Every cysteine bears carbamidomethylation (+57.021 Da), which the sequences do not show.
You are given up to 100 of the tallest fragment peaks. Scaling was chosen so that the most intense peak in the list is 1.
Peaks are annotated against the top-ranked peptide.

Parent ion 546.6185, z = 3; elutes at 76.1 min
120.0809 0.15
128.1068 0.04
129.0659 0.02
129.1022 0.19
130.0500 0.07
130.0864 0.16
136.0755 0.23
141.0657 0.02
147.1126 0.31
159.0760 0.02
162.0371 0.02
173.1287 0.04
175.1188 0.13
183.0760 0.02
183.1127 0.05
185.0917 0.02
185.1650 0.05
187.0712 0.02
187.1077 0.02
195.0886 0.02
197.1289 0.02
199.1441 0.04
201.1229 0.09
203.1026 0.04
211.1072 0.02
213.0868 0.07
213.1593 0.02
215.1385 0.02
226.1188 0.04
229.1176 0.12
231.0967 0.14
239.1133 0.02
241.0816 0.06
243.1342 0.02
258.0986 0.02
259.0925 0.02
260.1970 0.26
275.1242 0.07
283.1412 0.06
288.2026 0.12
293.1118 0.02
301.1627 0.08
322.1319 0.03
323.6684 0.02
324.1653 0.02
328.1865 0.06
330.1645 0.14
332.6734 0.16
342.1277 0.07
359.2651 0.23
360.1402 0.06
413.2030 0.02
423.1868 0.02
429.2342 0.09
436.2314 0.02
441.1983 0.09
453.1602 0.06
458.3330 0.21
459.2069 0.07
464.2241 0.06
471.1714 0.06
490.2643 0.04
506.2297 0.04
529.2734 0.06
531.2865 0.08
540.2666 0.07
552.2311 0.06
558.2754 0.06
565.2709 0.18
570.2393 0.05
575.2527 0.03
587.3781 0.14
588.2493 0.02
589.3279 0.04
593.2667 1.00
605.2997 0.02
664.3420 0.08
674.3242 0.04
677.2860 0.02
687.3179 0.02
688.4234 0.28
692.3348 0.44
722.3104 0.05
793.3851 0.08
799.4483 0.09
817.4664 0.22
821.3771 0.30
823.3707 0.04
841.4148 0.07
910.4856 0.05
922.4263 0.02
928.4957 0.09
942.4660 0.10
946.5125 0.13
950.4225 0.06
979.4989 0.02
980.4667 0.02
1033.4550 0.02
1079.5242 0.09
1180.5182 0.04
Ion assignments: 129.1022 is y1-18 | 130.0864 is y1-17 | 136.0755 is Y immonium | 147.1126 is y1 | 185.1650 is internal VI-28 | 199.1441 is internal VV | 201.1229 is internal EV-28 | 203.1026 is internal ET-28 | 211.1072 is internal EV-18 | 213.0868 is internal ET-18 | 213.1593 is internal VI | 229.1176 is internal EV | 231.0967 is internal ET | 241.0816 is internal EE-18 | 259.0925 is internal EE | 260.1970 is y2 | 293.1118 is internal YE | 301.1627 is b3 | 328.1865 is internal EVV | 330.1645 is internal TEV | 342.1277 is internal EET-18 | 359.2651 is y3 | 360.1402 is internal EET | 429.2342 is internal TEVV | 436.2314 is a4 | 458.3330 is y4 | 459.2069 is internal VEET | 464.2241 is b4 | 565.2709 is a5 | 575.2527 is b5-18 | 587.3781 is y5 | 593.2667 is b5 | 664.3420 is a6 | 674.3242 is b6-18 | 688.4234 is y6 | 692.3348 is b6 | 793.3851 is a7 | 799.4483 is y7-18 | 817.4664 is y7 | 821.3771 is b7 | 922.4263 is a8 | 928.4957 is y8-18 | 946.5125 is y8 | 950.4225 is b8 | 1033.4550 is b9-18 | 1180.5182 is b10
Potential peptides: {"SGRYEVEETEVVIK": "near certain"}
Mods: none; Monoisotopic mass: 1636.8308 Da; Intensity explained: 71%; Source protein: Caldesmon 1 (Cald1, E9QA15); Position in protein: 157-170; Protein's organism: Mus musculus; Precursor neutral mass: 1636.834 Da; Order not shown by the fragments: S1-R3

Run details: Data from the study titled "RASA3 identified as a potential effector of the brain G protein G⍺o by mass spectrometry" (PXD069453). organism=Mus musculus. Experimental condition: material: whole brain lysate immunoprecipitate; treatment: anti-Gαo IP, GDP; dose: 100 µM nucleotide; extract: gel plug in-gel tryptic digest. The proteins had been digested by trypsin. Tandem mass spectra were obtained on Q Exactive Plus by means of HCD fragmentation.